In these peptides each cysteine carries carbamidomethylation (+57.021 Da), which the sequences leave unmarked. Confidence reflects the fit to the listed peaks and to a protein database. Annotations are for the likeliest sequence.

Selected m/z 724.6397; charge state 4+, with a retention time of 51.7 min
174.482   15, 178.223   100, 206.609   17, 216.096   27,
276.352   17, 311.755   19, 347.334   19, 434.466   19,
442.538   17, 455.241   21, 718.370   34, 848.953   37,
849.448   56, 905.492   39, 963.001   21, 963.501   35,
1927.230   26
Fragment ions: 848.953 y14++, 905.492 y15++, 963.001 y16++, 216.096 b2+, 849.448 y14++ 13C, 963.501 y16++ 13C
Candidates:
1) TNLEVLSTLDLPDEQRKEVVNDVIR (0.60)

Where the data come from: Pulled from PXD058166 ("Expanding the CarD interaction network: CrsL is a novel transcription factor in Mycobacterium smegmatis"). The sample was obtained from Mycolicibacterium smegmatis. Experimental condition: material: cells; genotype: wild type (untagged); time: stationary phase (24 h); medium: Middlebrook 7H9 with 0.2% glycerol and 0.05% Tween 80; extract: anti-FLAG immunoprecipitation eluate. The digest was prepared with trypsin. The fragmentation method was HCD, and the measurements were made on Orbitrap Fusion Lumos.